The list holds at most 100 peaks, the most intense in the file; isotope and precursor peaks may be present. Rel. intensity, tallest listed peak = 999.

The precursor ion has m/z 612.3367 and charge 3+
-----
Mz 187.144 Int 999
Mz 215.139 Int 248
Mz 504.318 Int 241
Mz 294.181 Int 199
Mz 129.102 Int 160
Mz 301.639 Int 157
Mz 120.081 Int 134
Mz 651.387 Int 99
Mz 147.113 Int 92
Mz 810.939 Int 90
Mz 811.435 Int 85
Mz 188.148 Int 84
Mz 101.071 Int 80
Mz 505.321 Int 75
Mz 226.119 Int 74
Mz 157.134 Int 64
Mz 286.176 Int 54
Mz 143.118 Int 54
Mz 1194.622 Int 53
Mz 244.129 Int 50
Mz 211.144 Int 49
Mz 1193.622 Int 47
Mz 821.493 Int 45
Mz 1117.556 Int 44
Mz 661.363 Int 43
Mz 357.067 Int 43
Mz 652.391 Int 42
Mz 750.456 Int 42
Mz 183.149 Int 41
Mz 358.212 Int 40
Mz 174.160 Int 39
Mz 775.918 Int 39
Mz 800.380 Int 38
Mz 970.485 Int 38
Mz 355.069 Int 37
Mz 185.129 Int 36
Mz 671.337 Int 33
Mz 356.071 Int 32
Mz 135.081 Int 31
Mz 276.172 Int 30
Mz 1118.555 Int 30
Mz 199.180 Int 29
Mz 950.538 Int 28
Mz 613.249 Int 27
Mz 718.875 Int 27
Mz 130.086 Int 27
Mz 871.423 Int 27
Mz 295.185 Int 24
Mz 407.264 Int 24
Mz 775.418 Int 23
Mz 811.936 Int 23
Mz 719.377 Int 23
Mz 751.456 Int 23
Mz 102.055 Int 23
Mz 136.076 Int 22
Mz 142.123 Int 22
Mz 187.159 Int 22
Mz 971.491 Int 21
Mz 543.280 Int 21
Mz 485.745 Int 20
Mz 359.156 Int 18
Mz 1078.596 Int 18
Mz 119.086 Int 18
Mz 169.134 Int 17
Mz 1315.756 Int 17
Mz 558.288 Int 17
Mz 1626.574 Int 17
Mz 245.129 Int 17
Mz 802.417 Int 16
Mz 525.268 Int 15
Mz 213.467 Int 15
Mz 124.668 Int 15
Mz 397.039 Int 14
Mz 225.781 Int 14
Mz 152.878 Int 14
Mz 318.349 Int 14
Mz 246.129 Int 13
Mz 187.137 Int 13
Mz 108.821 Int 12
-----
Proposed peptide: TLALDKDQEAVFPIFK
Confidence in the match: 0.99
Modified residues: none; Formula: C86H135N19O25; Calculated monoisotopic mass: 1833.9877 Da; Bond coverage: 14 of 15; Order taken from the database: T1-L2
Matched peaks: a2 at 187.144; b2 at 215.139; y4 at 504.318; y2 at 294.181; y1-H2O at 129.102; Imm-F at 120.081; y5 at 651.387; y1 at 147.113; y14++ at 810.939; y14++ iso1 at 811.435; a2 iso1 at 188.148; Imm-Q at 101.071; y4 iso1 at 505.321; LA-CO internal at 157.134; b3 at 286.176; y10 iso1 at 1194.622; DK internal at 244.129; PI internal at 211.144; y10 at 1193.622; y7 at 821.493; y11++ at 661.363; y5 iso1 at 652.391; y6 at 750.456; PI-CO internal at 183.149; FPI internal at 358.212; y13++ iso1 at 775.918; LA internal at 185.129; y2-H2O at 276.172; y8 at 950.538; y12++ at 718.875; y1-NH3 at 130.086; y2 iso1 at 295.185; y3 at 407.264; y13++ at 775.418; y14++ iso2 at 811.936; y12++ iso1 at 719.377; y6 iso1 at 751.456; Imm-E at 102.055; b10++ at 543.280; DKD internal at 359.156; y9 at 1078.596; FP internal at 245.129; y14-NH3++ at 802.417

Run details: The sample was sourced from Xenopus laevis. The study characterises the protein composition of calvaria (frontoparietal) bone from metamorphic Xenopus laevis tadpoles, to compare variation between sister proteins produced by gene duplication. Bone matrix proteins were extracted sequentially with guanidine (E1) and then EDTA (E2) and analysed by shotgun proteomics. Recorded for this sample: material: calvaria bone (frontoparietal); time: stage NF60 (metamorphic tadpole). For digestion, trypsin was used. Peptides were fragmented with HCD and the spectra were recorded on Q Exactive HF-X.